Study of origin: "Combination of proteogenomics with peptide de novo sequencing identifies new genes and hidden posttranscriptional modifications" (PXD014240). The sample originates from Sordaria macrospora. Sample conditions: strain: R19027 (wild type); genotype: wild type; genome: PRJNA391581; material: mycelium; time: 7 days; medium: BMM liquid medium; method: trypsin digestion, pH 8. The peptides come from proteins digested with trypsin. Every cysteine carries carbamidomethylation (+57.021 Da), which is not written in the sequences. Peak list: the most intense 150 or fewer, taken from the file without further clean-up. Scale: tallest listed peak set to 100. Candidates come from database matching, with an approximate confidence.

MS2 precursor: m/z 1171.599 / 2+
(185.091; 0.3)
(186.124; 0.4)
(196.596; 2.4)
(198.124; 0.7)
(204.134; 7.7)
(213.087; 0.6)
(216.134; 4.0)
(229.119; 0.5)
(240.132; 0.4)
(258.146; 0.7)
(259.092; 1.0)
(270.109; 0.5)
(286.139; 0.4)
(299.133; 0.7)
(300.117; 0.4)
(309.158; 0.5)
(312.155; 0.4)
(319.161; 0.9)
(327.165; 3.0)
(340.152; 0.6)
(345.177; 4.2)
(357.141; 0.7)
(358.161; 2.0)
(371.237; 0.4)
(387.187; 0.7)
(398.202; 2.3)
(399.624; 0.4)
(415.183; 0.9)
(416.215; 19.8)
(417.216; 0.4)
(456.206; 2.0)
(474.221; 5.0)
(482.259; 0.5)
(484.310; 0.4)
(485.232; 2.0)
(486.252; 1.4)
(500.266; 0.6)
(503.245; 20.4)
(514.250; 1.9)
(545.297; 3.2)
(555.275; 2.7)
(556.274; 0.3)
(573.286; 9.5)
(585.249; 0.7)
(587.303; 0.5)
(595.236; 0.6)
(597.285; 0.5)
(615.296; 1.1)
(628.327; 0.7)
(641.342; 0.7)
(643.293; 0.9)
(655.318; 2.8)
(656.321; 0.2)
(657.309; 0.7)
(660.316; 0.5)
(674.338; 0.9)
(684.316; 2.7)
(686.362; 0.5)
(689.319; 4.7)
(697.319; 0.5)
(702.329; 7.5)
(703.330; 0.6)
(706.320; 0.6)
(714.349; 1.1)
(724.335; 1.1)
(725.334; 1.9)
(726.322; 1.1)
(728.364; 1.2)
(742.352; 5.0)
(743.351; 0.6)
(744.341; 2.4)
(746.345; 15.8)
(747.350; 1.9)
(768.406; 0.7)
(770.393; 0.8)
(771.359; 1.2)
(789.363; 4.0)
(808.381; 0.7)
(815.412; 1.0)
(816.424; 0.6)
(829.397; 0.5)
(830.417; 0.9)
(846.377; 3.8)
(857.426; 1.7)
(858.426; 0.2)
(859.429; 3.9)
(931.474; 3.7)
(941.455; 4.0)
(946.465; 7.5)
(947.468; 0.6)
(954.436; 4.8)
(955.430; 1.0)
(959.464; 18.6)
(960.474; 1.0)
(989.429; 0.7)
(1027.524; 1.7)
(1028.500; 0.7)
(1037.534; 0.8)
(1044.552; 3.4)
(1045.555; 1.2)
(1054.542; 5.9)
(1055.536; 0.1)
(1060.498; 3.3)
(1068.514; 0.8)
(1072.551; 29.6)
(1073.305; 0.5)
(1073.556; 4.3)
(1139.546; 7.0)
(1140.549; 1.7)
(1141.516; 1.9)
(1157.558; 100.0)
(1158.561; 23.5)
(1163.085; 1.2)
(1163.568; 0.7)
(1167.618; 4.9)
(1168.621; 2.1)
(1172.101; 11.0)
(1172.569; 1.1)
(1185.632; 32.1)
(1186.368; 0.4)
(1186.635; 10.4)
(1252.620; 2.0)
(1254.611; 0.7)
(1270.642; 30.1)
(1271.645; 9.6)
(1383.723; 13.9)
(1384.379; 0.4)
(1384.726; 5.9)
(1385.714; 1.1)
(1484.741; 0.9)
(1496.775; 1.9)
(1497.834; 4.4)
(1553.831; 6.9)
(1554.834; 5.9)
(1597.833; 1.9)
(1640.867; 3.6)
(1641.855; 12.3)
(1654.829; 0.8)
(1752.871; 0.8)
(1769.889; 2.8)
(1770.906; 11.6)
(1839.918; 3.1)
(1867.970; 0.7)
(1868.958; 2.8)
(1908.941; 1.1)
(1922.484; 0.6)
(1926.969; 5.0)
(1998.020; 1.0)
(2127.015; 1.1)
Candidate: SKEEVESGLIIPNSLGWSPDGK
Confidence: almost certain, 99%
Modifications: none; Monoisotopic mass: 2341.1802 Da; Bond coverage: 19 of 21; Precursor neutral mass: 2341.183 Da; Stretches of unproven order: S1-K2, G21-K22
Fragment annotation: 204.13 = y2+, 319.16 = y3+, 416.22 = y4+, 503.25 = y5+, 689.32 = y6+, 746.35 = y7+, 859.43 = y8+, 946.47 = y9+, 1060.50 = y10+, 1157.56 = y11+, 1270.64 = y12+, 1383.72 = y13+, 1553.83 = y15+, 1640.87 = y16+, 1769.89 = y17+, 1868.96 = y18+, 1998.02 = y19+, 216.13 = b2+, 345.18 = b3+, 474.22 = b4+, 573.29 = b5+, 702.33 = b6+, 789.36 = b7+, 846.38 = b8+, 959.46 = b9+, 1072.55 = b10+, 1185.63 = b11+, 1839.92 = b17+, 1926.97 = b18+, 186.12 = y2-H2O+, 398.20 = y4-H2O+, 485.23 = y5-H2O+, 1139.55 = y11-H2O+, 1252.62 = y12-H2O+, 768.41 = y15-H2O++, 1752.87 = y17-NH3+, 198.12 = b2-H2O+, 327.17 = b3-H2O+, 456.21 = b4-H2O+, 555.28 = b5-H2O+, 684.32 = b6-H2O+, 771.36 = b7-H2O+, 941.46 = b9-H2O+, 1054.54 = b10-H2O+, 1167.62 = b11-H2O+, 1908.94 = b18-H2O+, 674.34 = a6+, 931.47 = a9+, 1044.55 = a10+, 1163.09 = precursor-NH3++, 185.09 = int SP, 213.09 = int PD, 229.12 = int EV, 240.13 = int KE-H2O, 258.15 = int KE, 259.09 = int EE, 270.11 = int PDG, 299.13 = int PNS, 300.12 = int SPD, 340.15 = int EEV-H2O, 357.14 = int SPDG, 358.16 = int EEV, 387.19 = int KEE, 486.25 = int KEEV, 655.32 = int PNSLGW, 417.22 = y4+ iso1, 556.27 = b5-H2O+ iso1, 656.32 = int PNSLGW iso1, 703.33 = b6+ iso1, 747.35 = y7+ iso1, 947.47 = y9+ iso1, 960.47 = b9+ iso1, 1045.56 = a10+ iso1, 1055.54 = b10-H2O+ iso1, 1073.56 = b10+ iso1, 1140.55 = y11-H2O+ iso1, 1158.56 = y11+ iso1, 1168.62 = b11-H2O+ iso1, 1186.64 = b11+ iso1, 1271.65 = y12+ iso1, 1384.73 = y13+ iso1, 1554.83 = y15+ iso1